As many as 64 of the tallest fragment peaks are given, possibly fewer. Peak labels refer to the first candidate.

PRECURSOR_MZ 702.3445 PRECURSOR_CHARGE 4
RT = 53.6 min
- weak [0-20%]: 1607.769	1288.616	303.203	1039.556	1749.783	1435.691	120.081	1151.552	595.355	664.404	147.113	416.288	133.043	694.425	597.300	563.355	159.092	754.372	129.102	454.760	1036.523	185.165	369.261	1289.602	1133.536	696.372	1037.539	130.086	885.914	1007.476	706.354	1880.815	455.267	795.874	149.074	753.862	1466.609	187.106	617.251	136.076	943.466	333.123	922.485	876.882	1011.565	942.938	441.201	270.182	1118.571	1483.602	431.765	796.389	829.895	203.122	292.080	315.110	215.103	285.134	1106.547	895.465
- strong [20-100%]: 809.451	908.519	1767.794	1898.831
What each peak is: y1+ 147.113; y2+ 303.203; y3+ 416.288; y4+ 563.355; y5+ 664.404; y7+ 922.485; y8+ 1036.523; y9+ 1151.552; y10+ 1288.616; y11+ 1435.691; y12++ 753.862; y13+ 1607.769; y14+ 1767.794; y15+ 1898.831; b3+ 369.261; b5+ 595.355; b6+ 694.425; b7+ 809.451; b8+ 908.519; b8++ 454.760; b9+ 1039.556; b15++ 885.914; b16++ 942.938; y1-H2O+ 129.102; y1-NH3+ 130.086; y9-H2O+ 1133.536; y13-NH3++ 795.874; y14-H2O+ 1749.783; y15-H2O+ 1880.815; a2+ 185.165; a9+ 1011.565; internal VD-CO 187.106; internal VD 215.103; internal LK[Formyl] 270.182; internal FH 285.134; internal MC[Carbamidomethyl] 292.080; internal C[Carbamidomethyl]TA-H2O 315.110; internal C[Carbamidomethyl]TA 333.123; internal PEVD 441.201; imm(F) 120.081; imm(C(cam)) 133.043
Top hit: LVRPEVDVMC[Carbamidomethyl]TAFHDNEETFLK[Formyl]K
Estimated probability: 0.90
Modifications: carbamidomethylation on C10 and formylation on K22
Formula: C123H192N32O39S2
Calculated monoisotopic mass: 2805.3466 Da
Mass error: +0.8 ppm
Protein's organism: Homo sapiens
Order not shown by the fragments: L1-R3, P4-E5

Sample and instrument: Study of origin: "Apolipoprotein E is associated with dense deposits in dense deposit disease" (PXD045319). Organism(s): Homo sapiens. FFPE kidney sections; glomeruli laser-microdissected, heat-extracted in Tris/zwittergent, reduced (TCEP), alkylated, trypsin/LysC digested; nanoLC C18 80-min gradient, DDA on Orbitrap Exploris 480 or Q Exactive HF. Experimental condition: material: laser-microdissected glomeruli (FFPE kidney biopsy). Peptides were generated by digestion with trypsin.